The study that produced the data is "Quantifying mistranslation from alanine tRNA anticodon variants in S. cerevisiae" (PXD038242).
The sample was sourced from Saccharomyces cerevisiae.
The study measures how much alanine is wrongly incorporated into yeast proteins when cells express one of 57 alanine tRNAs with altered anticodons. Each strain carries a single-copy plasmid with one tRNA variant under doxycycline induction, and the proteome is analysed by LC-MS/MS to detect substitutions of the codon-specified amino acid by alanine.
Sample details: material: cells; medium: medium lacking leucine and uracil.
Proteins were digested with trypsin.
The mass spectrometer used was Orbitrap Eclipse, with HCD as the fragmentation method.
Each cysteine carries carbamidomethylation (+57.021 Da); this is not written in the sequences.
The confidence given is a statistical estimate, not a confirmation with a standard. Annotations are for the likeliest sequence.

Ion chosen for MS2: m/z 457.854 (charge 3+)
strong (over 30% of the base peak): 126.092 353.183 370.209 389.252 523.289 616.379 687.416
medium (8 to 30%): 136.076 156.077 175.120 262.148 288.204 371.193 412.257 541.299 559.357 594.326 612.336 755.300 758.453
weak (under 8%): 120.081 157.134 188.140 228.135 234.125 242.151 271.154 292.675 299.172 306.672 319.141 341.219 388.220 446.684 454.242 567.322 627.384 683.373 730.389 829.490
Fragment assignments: {"y1+": 156.077, "y2+": 319.141, "y6+": 755.300, "y7++": 446.684, "imm(F)": 120.081, "imm(Y)": 136.076}
Candidate: MNFSHGSYEYH
Match probability: 75%
Other candidates: something unlisted 25%